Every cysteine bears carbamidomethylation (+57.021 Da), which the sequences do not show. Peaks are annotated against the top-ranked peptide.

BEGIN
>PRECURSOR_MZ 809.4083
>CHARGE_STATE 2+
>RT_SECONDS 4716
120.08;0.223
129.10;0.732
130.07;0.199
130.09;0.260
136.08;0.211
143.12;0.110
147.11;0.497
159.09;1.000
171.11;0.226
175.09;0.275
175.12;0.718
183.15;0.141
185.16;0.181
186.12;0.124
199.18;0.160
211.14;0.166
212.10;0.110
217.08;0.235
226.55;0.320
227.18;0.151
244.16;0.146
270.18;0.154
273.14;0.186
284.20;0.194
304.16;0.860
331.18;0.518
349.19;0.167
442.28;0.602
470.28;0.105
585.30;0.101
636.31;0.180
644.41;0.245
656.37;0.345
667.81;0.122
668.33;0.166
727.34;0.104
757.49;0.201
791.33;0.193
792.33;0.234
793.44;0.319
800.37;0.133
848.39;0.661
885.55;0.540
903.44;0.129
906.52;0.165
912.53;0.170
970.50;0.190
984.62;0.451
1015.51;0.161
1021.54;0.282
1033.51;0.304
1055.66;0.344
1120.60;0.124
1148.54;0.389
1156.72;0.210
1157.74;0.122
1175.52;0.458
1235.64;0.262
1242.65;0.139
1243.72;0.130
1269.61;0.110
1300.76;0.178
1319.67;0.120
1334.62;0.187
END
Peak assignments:
159.09: imm. W
129.10: y1-H2O
848.39: y6
331.18: y2-H2O
147.11: y1
1148.54: y9
1033.51: y8
130.09: y1-NH3
171.11: b2
284.20: b3
1334.62: y10
636.31: y4
349.19: y2
1015.51: y8-H2O
667.81: y10++
1269.61: b11
143.12: a2
470.28: b4
727.34: b12-H2O++
585.30: b5
Proposed sequence: IGLWDGKPDTWW[+15.9949]K
Est. probability: 0.45
Could also be: LGLWDGKPDTWW[+15.9949]K, 0.45

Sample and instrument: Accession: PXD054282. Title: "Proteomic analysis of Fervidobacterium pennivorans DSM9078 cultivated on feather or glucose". Taxonomy: Fervidobacterium pennivorans DSM 9078. Experimental condition: strain: DSM 9078; genome: CP003260. Proteolytic enzyme: trypsin. Source instrument: Orbitrap Exploris 480.